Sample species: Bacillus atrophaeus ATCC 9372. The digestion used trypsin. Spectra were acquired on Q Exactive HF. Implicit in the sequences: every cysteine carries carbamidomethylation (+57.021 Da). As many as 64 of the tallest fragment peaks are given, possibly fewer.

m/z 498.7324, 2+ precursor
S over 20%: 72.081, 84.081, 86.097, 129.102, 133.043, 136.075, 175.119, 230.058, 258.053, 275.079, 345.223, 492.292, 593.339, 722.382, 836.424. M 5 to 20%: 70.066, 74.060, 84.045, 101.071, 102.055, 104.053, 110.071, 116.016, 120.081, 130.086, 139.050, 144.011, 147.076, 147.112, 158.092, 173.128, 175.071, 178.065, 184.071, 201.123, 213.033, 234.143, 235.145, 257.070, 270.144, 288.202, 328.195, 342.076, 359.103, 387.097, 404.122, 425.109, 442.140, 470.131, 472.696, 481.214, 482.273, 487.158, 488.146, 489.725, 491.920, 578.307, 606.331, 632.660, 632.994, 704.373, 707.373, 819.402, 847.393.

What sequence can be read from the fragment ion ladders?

Precursor: m/z 498.7324; charge: 2+; neutral mass: 995.450 Da.

Series: y; read from: C-terminus; start: water plus a proton (19.018):
y1 175.119: +156.101 = R
y2 288.202: +113.083 = L/I
y3 345.223: +57.021 = G
y4 492.292: +147.069 = F
y5 593.339: +101.047 = T
y6 722.382: +129.043 = E
y7 836.424: +114.042 = N
From the last y ion to the whole peptide (MH+): 160.03 = C(+57.02)

b ions read from the N-terminal end; the starting point is a proton (1.007):
b2 275.079: +274.072 = a gap that may be C(+57.02) + N (this step gives no order)
b3 404.122: +129.043 = E

Sequence matched: CNETFGIR (theoretical mass 995.449 Da). Note that the steps do not separate L from I.

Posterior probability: 0.99
Assigned peaks: {"y1+": 175.119, "y2+": 288.202, "y3+": 345.223, "y4+": 492.292, "y5+": 593.339, "y6+": 722.382, "y7+": 836.424, "b2+": 275.079, "b3+": 404.122, "y1-NH3+": 158.092, "y3-NH3+": 328.195, "y6-H2O+": 704.373, "y7-NH3+": 819.402, "b2-H2O+": 257.070, "b2-NH3+": 258.053, "b3-NH3+": 387.097, "b4-H2O+": 487.158, "b4-NH3+": 488.146, "a1+": 133.043, "precursor-H2O++": 489.725, "imm(T)": 74.060, "imm(E-H2O)": 84.045, "imm(L/I)": 86.097, "imm(E)": 102.055, "imm(F)": 120.081}